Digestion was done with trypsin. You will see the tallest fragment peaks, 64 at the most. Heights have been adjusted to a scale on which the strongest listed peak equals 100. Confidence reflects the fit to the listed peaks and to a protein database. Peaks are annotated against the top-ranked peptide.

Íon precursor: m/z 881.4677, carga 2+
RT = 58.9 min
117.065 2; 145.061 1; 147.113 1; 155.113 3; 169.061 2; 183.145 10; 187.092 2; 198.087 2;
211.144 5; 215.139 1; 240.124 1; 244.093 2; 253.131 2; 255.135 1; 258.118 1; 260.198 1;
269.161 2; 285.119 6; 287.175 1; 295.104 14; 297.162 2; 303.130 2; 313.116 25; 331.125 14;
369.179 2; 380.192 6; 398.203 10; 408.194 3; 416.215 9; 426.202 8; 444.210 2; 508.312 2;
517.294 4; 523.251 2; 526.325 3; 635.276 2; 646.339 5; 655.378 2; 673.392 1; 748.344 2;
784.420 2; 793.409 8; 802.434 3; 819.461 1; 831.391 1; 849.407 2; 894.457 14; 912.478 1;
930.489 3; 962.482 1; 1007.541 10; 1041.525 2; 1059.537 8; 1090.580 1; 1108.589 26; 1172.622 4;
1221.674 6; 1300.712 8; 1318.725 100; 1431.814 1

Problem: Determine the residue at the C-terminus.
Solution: Lysine (K).

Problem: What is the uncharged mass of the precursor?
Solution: M = (m/z − 1.00728) × 2 = 1760.921 Da.

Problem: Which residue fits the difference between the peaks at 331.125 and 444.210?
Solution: The gap is 113.085, which matches leucine or isoleucine (L/I), residue mass 113.084.

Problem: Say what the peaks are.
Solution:
- y1 +K, 147.113
- y2 +L, 260.198
- y4 +QE, 517.294
- y5 +E, 646.339
- y6 +F, 793.409
- y7 +T, 894.457
- y8 +L, 1007.541
- y9 +T, 1108.589
- y10 +I, 1221.674
- y11 +P, 1318.725
- y12 +I, 1431.814
- b3 +EGG, 244.093
- b4 +S, 331.125
- b5 +I, 444.210
- y9-H2O, 1090.580
- y11-H2O, 1300.712
- b2-H2O, 169.061
- b4-H2O, 313.116
- b5-H2O, 426.202
- b6-H2O, 523.251
- a4, 303.130
- a5, 416.215
- int(GS-CO), 117.065
- int(GS), 145.061
- int(IP), 211.144
- int(IT), 215.139
- int(PITLT), 526.325
- int(PITLTF), 673.392

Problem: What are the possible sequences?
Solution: EGGSIPITLTFEQELK (confidence 99%)

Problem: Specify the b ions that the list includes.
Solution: b3, b4 and b5.

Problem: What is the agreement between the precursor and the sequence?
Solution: Against the calculated m/z of 881.4671, the error is +0.7 ppm.